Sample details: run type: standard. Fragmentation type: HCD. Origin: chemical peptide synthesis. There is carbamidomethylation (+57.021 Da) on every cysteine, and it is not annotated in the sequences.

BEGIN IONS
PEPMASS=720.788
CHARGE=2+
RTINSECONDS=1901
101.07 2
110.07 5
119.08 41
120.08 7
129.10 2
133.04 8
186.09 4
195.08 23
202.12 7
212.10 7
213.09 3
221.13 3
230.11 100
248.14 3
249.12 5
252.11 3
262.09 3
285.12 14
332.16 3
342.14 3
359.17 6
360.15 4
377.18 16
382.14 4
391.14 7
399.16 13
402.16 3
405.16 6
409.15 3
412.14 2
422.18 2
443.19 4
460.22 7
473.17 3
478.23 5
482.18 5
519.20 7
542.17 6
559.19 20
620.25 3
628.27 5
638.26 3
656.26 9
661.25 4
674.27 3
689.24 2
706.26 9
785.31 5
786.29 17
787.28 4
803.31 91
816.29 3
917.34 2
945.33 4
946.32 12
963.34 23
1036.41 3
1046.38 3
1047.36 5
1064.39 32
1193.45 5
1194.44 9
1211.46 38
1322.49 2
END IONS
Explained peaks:
- y(2), 285.12
- y(3), 399.16
- y(4), 559.19
- y(5), 706.26
- y(6), 803.31
- y(6)^2, 402.16
- y(7), 963.34
- y(7)^2, 482.18
- y(8), 1064.39
- y(9), 1211.46
- b(2), 230.11
- b(3), 377.18
- b(4), 478.23
- b(5), 638.26
- y(3)-NH3, 382.14
- y(4)-NH3, 542.17
- y(5)-NH3, 689.24
- y(6)-H2O, 785.31
- y(6)-NH3, 786.29
- y(7)-H2O, 945.33
- y(7)-NH3, 946.32
- y(7)-H2O^2, 473.17
- y(8)-H2O, 1046.38
- y(8)-NH3, 1047.36
- y(9)-H2O, 1193.45
- y(9)-NH3, 1194.44
- y(10)-NH3, 1322.49
- y(10)-H2O^2, 661.25
- b(2)-H2O, 212.10
- b(2)-NH3, 213.09
- b(3)-H2O, 359.17
- b(3)-NH3, 360.15
- b(4)-H2O, 460.22
- b(5)-H2O, 620.25
- a(2), 202.12
- FT-CO internal, 221.13
- FT internal, 249.12
- NH internal, 252.11
- TC internal, 262.09
- FTC-H2O internal, 391.14
- CPF internal, 405.16
- FTC internal, 409.15
- CNH internal, 412.14
- PFCN internal, 519.20
- PFCNH internal, 656.26
- immonium Q, 101.07
- immonium H, 110.07
- immonium F, 120.08
- immonium C(cam), 133.04
What it could be:
* TQFTCPFCNHE (prob. 0.99)
Monoisotopic mass: 1439.5598 Da; Bond coverage: 8 of 10